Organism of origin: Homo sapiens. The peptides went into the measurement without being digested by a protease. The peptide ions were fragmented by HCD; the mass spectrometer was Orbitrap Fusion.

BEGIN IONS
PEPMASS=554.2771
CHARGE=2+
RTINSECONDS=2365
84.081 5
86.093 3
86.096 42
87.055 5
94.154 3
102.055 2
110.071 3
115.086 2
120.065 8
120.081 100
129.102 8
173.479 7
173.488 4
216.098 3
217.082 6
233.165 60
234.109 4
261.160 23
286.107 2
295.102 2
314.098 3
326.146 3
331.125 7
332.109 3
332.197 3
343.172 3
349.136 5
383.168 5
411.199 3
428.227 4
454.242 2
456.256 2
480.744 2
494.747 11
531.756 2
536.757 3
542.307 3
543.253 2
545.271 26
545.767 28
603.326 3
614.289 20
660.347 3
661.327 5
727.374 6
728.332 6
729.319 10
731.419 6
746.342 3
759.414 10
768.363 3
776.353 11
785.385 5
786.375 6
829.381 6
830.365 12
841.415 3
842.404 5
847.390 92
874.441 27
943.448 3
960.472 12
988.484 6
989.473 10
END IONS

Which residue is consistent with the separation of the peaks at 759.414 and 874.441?
Subtraction gives 115.027, which matches the residue mass of aspartate (D) (115.027).

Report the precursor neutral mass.
Applying (m/z − 1.00728) × 2 yields 1106.540 Da.

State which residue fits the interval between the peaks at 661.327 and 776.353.
Delta = 115.026; match: aspartate (D) (residue mass 115.027).

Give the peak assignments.
- imm L/I, 86.096
- imm N, 87.055
- y1-H2O, 102.055
- y1, 120.065
- imm F, 120.081
- y2-H2O, 216.098
- y2-NH3, 217.082
- a2, 233.165
- y2, 234.109
- b2, 261.160
- y3-H2O, 331.125
- y3-NH3, 332.109
- b3, 332.197
- int ADR, 343.172
- y3, 349.136
- int DRGV, 428.227
- int LADR, 456.256
- y9²⁺, 480.744
- b9²⁺, 494.747
- parent-H2O²⁺, 545.271
- parent-NH3²⁺, 545.767
- b5, 603.326
- b6, 660.347
- y6, 661.327
- a7, 731.419
- b7, 759.414
- y7, 776.353
- y8-H2O, 829.381
- y8-NH3, 830.365
- y8, 847.390
- b8, 874.441
- y9-NH3, 943.448
- y9, 960.472
- b9, 988.484

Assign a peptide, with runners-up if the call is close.
FLADRGVDNT 99%

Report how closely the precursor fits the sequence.
The m/z should be 554.2751 in theory, so the error is +3.6 ppm.